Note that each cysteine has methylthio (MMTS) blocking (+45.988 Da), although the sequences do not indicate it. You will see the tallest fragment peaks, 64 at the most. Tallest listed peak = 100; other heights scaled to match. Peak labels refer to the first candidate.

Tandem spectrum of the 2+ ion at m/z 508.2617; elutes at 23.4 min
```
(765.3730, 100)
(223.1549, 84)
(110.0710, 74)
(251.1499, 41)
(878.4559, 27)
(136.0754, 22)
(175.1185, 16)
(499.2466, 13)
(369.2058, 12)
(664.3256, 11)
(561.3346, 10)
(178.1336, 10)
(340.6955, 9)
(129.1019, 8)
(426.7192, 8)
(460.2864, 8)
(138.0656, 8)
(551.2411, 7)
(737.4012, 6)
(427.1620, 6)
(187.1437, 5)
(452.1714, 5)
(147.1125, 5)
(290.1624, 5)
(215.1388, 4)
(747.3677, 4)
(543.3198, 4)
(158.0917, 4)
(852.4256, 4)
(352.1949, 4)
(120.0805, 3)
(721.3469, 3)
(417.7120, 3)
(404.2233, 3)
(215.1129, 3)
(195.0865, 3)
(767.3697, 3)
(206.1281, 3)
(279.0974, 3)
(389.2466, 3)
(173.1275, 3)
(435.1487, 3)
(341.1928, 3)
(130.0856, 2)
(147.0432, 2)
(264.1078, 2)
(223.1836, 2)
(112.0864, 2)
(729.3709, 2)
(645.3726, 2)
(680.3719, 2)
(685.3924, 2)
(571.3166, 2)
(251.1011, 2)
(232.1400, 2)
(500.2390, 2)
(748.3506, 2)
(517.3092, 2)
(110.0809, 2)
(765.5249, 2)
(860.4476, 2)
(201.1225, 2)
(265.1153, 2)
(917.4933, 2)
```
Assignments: 175.12 y1; 232.14 y2; 452.17 y4; 551.24 y5; 664.33 y6; 765.37 y7; 878.46 y8; 251.15 b2; 352.19 b3; 158.09 y1-NH3; 215.11 y2-NH3; 435.15 y4-NH3; 747.37 y7-H2O; 748.35 y7-NH3; 860.45 y8-H2O; 223.15 a2; 187.14 internal IT-CO; 215.14 internal IT; 110.07 immonium H; 112.09 immonium R-NH3
Candidate peptides:
  HITLVCAGR - almost certain
Modified residues: only the fixed ones | Calculated monoisotopic mass: 1014.5103 Da | Error: -1.4 ppm | Bonds covered: 7 of 8 | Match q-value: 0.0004 | Neutral mass: 1014.509 Da

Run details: Digestion: trypsin. Note that the data were acquired on Orbitrap Exploris 480 with HCD fragmentation.